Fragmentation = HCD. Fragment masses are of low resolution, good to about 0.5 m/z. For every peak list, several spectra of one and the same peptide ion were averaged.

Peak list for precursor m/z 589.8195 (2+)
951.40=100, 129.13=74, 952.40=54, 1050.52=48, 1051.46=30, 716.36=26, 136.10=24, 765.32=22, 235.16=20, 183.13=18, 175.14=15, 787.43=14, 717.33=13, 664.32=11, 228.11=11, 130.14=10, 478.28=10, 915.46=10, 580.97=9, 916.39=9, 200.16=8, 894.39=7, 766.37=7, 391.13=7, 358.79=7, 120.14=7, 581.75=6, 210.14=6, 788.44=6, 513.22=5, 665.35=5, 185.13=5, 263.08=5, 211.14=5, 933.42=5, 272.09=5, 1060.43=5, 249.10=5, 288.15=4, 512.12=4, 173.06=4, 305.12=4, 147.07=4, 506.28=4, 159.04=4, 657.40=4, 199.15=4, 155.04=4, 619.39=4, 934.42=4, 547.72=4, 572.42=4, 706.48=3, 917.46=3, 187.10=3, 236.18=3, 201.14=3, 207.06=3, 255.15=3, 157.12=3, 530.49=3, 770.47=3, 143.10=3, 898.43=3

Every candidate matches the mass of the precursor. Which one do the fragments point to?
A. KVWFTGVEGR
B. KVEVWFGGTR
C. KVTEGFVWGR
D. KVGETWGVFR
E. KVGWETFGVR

KVGETWGVFR, labeled D.

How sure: 0.99
Identified fragments:
120.14  imm(F)
157.12  y1-18
159.04  imm(W)
175.14  y1
200.16  a2
210.14  b2-18
228.11  b2
305.12  y2-17
478.28  y4
580.97  precursor-18(2+)
664.32  y5
665.35  y5 M+1
765.32  y6
766.37  y6 M+1
894.39  y7
933.42  y8-18
951.40  y8
952.40  y8 M+1
1050.52  y9
1051.46  y9 M+1